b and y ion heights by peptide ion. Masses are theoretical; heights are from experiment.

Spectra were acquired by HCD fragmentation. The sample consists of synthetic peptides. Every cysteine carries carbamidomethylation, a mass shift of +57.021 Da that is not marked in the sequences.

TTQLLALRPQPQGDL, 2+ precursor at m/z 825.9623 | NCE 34
132.102; 6 [y1]
203.103; 11 [b2]
247.129; 3 [y2]
304.150; 1 [y3]
331.161; 43 [b3]
432.209; 6 [y4]
444.245; 32 [b4]
529.262; 85 [y5]
557.329; 7 [b5]
610.362; 7 [b11^2]
628.366; 8 [b6]
657.320; 1 [y6]
741.451; 2 [b7]
754.373; 15 [y7]
897.552; 38 [b8]
910.474; 41 [y8]
994.604; 3 [b9]
1023.558; 45 [y9]
1094.595; 100 [y10]
1122.663; 35 [b10]
1207.679; 72 [y11]
1320.763; 35 [y12]
1347.774; 3 [b12]
1404.796; 1 [b13]
1448.822; 8 [y13]
1519.823; 1 [b14]

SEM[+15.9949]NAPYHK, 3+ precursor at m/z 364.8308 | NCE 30
147.113; 42 [y1]
217.082; 16 [b2]
272.648; 15 [y4^2]
284.172; 69 [y2]
364.117; 20 [b3]
365.188; 68 [y6^2]
438.705; 5 [y7^2]
447.235; 34 [y3]
478.160; 24 [b4]
544.288; 100 [y4]
549.197; 4 [b5]
615.325; 19 [y5]
729.368; 18 [y6]

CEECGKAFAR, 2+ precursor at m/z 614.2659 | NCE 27
175.119; 32 [y1]
246.156; 12 [y2]
290.081; 74 [b2]
393.224; 32 [y3]
405.208; 15 [y7^2]
419.123; 43 [b3]
464.262; 73 [y4]
469.729; 52 [y8^2]
534.251; 41 [y9^2]
579.154; 20 [b4]
649.378; 63 [y6]
809.409; 83 [y7]
938.451; 100 [y8]
982.376; 13 [b8]
1053.413; 17 [b9]

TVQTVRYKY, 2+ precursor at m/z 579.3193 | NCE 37
182.081; 14 [y1]
201.123; 23 [b2]
310.176; 9 [y2]
329.182; 4 [b3]
629.341; 12 [y4]
728.409; 15 [y5]
829.457; 56 [y6]
957.515; 100 [y7]

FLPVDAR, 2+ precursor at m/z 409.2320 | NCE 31
175.119; 10 [y1]
230.629; 1 [y4^2]
246.156; 97 [y2]
261.160; 6 [b2]
279.156; 64 [y5^2]
335.698; 1 [y6^2]
361.183; 35 [y3]
460.251; 30 [y4]
557.304; 100 [y5]
670.388; 1 [y6]

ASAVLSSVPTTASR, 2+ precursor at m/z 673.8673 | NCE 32
159.076; 4 [b2]
175.119; 5 [y1]
230.114; 30 [b3]
262.151; 2 [y2]
329.182; 26 [b4]
333.188; 2 [y3]
434.236; 2 [y4]
442.266; 8 [b5]
529.298; 1 [b6]
535.283; 3 [y5]
616.330; 6 [b7]
632.336; 92 [y6]
715.398; 1 [b8]
731.405; 21 [y7]
818.437; 40 [y8]
905.469; 100 [y9]
1018.553; 72 [y10]
1117.621; 6 [y11]
1188.658; 1 [y12]

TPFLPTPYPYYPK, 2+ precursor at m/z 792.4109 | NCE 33
147.113; 24 [y1]
199.108; 44 [b2]
244.166; 48 [y2]
346.176; 100 [b3]
407.229; 12 [y3]
459.260; 23 [b4]
563.284; 3 [y9^2]
667.345; 38 [y5]
830.408; 5 [y6]
917.477; 9 [b8]
927.461; 29 [y7]
1028.509; 7 [y8]
1125.562; 53 [y9]
1385.714; 5 [y11]

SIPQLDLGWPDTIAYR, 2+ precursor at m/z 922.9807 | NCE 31
175.119; 12 [y1]
338.182; 4 [y2]
409.219; 7 [y3]
426.235; 3 [b4]
522.303; 4 [y4]
539.319; 4 [b5]
623.351; 24 [y5]
738.378; 4 [y6]
822.923; 32 [y14^2]
835.431; 100 [y7]
1021.510; 32 [y8]
1078.532; 61 [y9]
1191.616; 29 [y10]
1306.643; 35 [y11]
1419.727; 23 [y12]

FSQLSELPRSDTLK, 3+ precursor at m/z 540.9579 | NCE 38
147.113; 85 [y1]
235.108; 24 [b2]
260.197; 25 [y2]
361.245; 34 [y3]
363.166; 12 [b3]
408.732; 15 [y7^2]
465.274; 24 [y8^2]
529.796; 14 [y9^2]
563.304; 5 [y5]
573.301; 77 [b10^2]
573.312; 77 [y10^2]
629.854; 54 [y11^2]
693.883; 4 [y12^2]
719.405; 5 [y6]
737.399; 15 [y13^2]
816.457; 100 [y7]
929.541; 44 [y8]
1058.584; 27 [y9]
1145.616; 100 [y10]
1258.700; 29 [y11]

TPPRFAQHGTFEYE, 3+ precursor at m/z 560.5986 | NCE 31
148.060; 75 [y1]
199.108; 6 [b2]
311.124; 25 [y2]
468.246; 6 [b8^2]
496.757; 11 [b9^2]
547.281; 25 [b10^2]
620.815; 19 [b11^2]
670.367; 4 [b6]
685.336; 100 [b12^2]
741.344; 4 [y12^2]
766.868; 11 [b13^2]
798.426; 8 [b7]
935.485; 6 [b8]
992.506; 2 [b9]

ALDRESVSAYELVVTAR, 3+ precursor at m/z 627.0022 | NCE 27
175.119; 6 [y1]
185.128; 2 [b2]
246.156; 10 [y2]
273.174; 3 [y5^2]
329.716; 3 [y6^2]
347.204; 33 [y3]
386.203; 1 [b7^2]
394.237; 1 [y7^2]
429.719; 4 [b8^2]
446.272; 98 [y4]
465.238; 11 [b9^2]
475.769; 3 [y8^2]
545.341; 100 [y5]
546.770; 14 [b10^2]
585.299; 2 [b5]
611.291; 33 [b11^2]
658.425; 69 [y6]
667.833; 9 [b12^2]
672.331; 5 [b6]
717.367; 3 [b13^2]
771.400; 18 [b7]
787.467; 42 [y7]
790.426; 1 [y14^2]
817.425; 1 [b15^2]
847.939; 3 [y15^2]
858.432; 13 [b8]
929.469; 64 [b9]
950.531; 16 [y8]
1021.568; 4 [y9]
1092.532; 17 [b10]
1108.600; 3 [y10]
1221.575; 34 [b11]
1334.659; 9 [b12]
1433.727; 1 [b13]

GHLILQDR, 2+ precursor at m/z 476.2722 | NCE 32
175.119; 22 [y1]
195.088; 100 [b2]
308.172; 48 [b3]
418.204; 9 [y3]
421.256; 7 [b4]
447.761; 11 [y7^2]
531.289; 33 [y4]
534.340; 2 [b5]
644.373; 63 [y5]
757.457; 78 [y6]